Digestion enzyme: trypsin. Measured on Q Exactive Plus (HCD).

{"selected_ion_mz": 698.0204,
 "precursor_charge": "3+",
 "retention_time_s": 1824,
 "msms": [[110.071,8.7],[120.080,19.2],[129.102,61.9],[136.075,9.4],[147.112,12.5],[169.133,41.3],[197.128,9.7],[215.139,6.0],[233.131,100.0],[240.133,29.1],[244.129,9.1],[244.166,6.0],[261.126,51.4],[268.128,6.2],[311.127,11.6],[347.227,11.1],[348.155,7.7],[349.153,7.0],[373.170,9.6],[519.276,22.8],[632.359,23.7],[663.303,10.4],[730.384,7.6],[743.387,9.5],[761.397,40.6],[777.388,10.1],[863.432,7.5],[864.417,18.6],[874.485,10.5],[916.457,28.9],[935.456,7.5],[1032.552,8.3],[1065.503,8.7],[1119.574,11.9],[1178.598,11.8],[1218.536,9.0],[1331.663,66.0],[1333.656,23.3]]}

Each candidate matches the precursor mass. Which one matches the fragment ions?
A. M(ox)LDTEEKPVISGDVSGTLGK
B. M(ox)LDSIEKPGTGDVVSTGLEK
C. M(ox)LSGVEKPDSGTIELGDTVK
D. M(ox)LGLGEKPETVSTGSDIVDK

The peptide is M(ox)LSGVEKPDSGTIELGDTVK (C).

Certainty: 0.99
Interpreted peaks:
147.112 y1
347.227 y3
519.276 y5
632.359 y6
874.485 y8
1032.552 y10
730.384 y14^2+
916.457 y18^2+
261.126 b2
348.155 b3
129.102 y1-H2O
197.128 b2-CH4SO
233.131 a2
215.139 int. TI
244.129 int. SGV
373.170 int. SGVE